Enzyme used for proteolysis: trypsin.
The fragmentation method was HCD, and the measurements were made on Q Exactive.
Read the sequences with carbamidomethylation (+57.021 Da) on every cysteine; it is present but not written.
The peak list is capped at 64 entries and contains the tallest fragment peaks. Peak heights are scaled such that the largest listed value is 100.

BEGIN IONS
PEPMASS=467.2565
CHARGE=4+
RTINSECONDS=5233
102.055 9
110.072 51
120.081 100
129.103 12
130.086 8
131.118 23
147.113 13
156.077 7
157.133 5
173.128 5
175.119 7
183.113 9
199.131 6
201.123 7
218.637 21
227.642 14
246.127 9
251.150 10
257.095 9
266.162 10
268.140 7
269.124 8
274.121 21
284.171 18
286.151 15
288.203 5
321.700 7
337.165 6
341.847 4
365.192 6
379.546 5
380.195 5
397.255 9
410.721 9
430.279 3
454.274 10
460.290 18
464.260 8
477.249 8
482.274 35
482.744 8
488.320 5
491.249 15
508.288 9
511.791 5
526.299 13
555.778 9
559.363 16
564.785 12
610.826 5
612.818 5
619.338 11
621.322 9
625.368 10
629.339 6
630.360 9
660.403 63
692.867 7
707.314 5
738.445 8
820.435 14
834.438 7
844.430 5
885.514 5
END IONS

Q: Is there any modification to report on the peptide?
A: No.

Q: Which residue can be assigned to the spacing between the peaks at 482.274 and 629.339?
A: They sit 147.065 apart, and that matches phenylalanine (F) (residue mass 147.068).

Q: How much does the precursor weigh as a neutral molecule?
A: It is 1864.997 Da, since (m/z − 1.00728) × 4 gives that value.

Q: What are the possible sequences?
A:
* ERPVFTNHFLVELHK (99%)

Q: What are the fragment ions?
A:
* 147.113 = y1
* 284.171 = y2
* 397.255 = y3
* 199.131 = y3 2+
* 526.299 = y4
* 625.368 = y5
* 738.445 = y6
* 885.514 = y7
* 511.791 = y8 2+
* 379.546 = y9 3+
* 619.338 = y10 2+
* 692.867 = y11 2+
* 286.151 = b2
* 482.274 = b4
* 629.339 = b5
* 844.430 = b7
* 491.249 = b8 2+
* 564.785 = b9 2+
* 621.322 = b10 2+
* 129.103 = y1-H2O
* 130.086 = y1-NH3
* 266.162 = y2-H2O
* 508.288 = y4-H2O
* 610.826 = y10-NH3 2+
* 268.140 = b2-H2O
* 269.124 = b2-NH3
* 365.192 = b3-H2O
* 464.260 = b4-H2O
* 555.778 = b9-H2O 2+
* 612.818 = b10-NH3 2+
* 102.055 = a1
* 454.274 = a4
* 251.150 = int LH
* 380.195 = int ELH
* 110.072 = Imm-H
* 120.081 = Imm-F

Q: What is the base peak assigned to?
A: The ion observed at m/z 120.081 is Imm-F. It represents the immonium ion of phenylalanine.

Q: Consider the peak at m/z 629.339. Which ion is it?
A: At m/z 629.339 the ion is b5, which denotes the first 5 residues (ERPVF), charge 1+.